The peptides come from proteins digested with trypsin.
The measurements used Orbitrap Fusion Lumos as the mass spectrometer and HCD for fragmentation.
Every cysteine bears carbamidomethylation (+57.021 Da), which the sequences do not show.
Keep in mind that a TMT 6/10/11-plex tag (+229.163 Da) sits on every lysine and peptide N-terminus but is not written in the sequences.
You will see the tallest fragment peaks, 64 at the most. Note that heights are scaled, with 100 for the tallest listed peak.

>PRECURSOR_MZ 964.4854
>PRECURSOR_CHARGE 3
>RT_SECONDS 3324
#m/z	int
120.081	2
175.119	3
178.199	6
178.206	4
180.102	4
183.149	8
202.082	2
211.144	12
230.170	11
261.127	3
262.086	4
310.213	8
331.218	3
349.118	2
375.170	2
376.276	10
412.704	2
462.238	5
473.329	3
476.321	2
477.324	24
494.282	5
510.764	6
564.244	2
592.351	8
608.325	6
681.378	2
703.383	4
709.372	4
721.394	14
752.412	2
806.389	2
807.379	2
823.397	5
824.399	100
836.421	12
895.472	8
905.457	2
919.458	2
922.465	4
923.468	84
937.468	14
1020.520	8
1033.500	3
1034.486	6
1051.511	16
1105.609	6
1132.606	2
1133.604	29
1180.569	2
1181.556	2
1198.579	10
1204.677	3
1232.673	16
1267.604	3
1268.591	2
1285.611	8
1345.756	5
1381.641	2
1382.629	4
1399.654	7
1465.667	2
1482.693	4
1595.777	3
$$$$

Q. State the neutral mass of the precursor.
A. Neutral mass = 3 × (m/z − 1.00728) = 2890.434 Da.

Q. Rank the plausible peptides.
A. TYNTDVPLVLM[Oxidation]NSFNTDEDTK 0.99

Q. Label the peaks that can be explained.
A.
| m/z | ion |
|---|---|
| 120.08 | Imm-F |
| 183.15 | internal PL-CO |
| 202.08 | internal NS |
| 211.14 | internal PL |
| 230.17 | intact tag |
| 261.13 | internal LM[Oxidation] |
| 262.09 | internal M[Oxidation]N |
| 310.21 | internal VPL |
| 331.22 | b1 |
| 349.12 | internal M[Oxidation]NS |
| 375.17 | internal LM[Oxidation]N |
| 376.28 | y1 |
| 477.32 | y2 |
| 494.28 | b2 |
| 592.35 | y3 |
| 608.33 | b3 |
| 681.38 | a4 |
| 703.38 | y4-H2O |
| 709.37 | b4 |
| 721.39 | y4 |
| 806.39 | b5-H2O |
| 807.38 | b5-NH3 |
| 824.40 | b5 |
| 836.42 | y5 |
| 895.47 | a6 |
| 905.46 | b6-H2O |
| 919.46 | y6-H2O |
| 923.47 | b6 |
| 937.47 | y6 |
| 1020.52 | b7 |
| 1033.50 | y7-H2O |
| 1034.49 | y7-NH3 |
| 1051.51 | y7 |
| 1105.61 | a8 |
| 1133.60 | b8 |
| 1180.57 | y8-H2O |
| 1181.56 | y8-NH3 |
| 1198.58 | y8 |
| 1204.68 | a9 |
| 1232.67 | b9 |
| 1267.60 | y9-H2O |
| 1268.59 | y9-NH3 |
| 1285.61 | y9 |
| 1345.76 | b10 |
| 1381.64 | y10-H2O |
| 1382.63 | y10-NH3 |
| 1399.65 | y10 |
| 1482.69 | y11-CH4SO |
| 1595.78 | y12-CH4SO |

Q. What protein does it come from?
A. UTP--glucose-1-phosphate uridylyltransferase (Ugp2, Q91ZJ5), residues 152 to 172.